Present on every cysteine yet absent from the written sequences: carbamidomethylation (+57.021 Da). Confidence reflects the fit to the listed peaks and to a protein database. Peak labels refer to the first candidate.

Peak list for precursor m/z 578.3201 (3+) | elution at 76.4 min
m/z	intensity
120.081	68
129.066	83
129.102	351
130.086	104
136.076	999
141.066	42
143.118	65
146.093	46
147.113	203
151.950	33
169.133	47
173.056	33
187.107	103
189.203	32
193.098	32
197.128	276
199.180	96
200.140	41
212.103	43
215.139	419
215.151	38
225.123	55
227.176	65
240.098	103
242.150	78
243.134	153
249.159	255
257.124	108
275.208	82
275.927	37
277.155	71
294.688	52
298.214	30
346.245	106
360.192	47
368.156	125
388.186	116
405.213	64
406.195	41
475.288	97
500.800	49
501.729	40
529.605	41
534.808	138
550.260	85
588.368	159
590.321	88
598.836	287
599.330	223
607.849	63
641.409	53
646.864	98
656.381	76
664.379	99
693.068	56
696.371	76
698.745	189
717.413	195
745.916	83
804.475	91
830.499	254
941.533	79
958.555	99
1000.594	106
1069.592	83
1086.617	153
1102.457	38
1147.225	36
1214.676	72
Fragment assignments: y(1) (147.113); y(2) (275.208); y(3) (346.245); y(4) (475.288); y(5) (588.368); y(5)++ (294.688); y(6) (717.413); y(7) (830.499); y(8) (958.555); y(9) (1086.617); y(10) (1214.676); y(11)++ (664.379); y(12)++ (745.916); b(2) (243.134); b(3) (406.195); y(1)-H2O (129.102); y(1)-NH3 (130.086); y(8)-NH3 (941.533); y(9)-NH3 (1069.592); y(9)-H2O++ (534.808); y(10)-H2O++ (598.836); y(10)-NH3++ (599.330); b(2)-H2O (225.123); b(3)-H2O (388.186); a(2) (215.139); int. AK (200.140); int. LQ (242.150); int. LY-CO (249.159); int. QQ (257.124); int. LY (277.155); int. YLQ (405.213); imm(Y) (136.076)
Possible sequences:
* ELYLQQQLELEAKK (confidence 99%)
Modified residues: none; Monoisotopic mass: 1731.9407 Da; Bonds covered: 12 of 13; Measured neutral mass: 1731.938 Da; Residues whose order the peaks leave open: E1-L2

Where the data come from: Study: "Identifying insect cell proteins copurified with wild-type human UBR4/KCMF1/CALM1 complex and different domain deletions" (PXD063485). The sample comes from Trichoplusia ni. The protease here was trypsin. Tandem mass spectra were obtained on Orbitrap Exploris 480 by means of HCD fragmentation.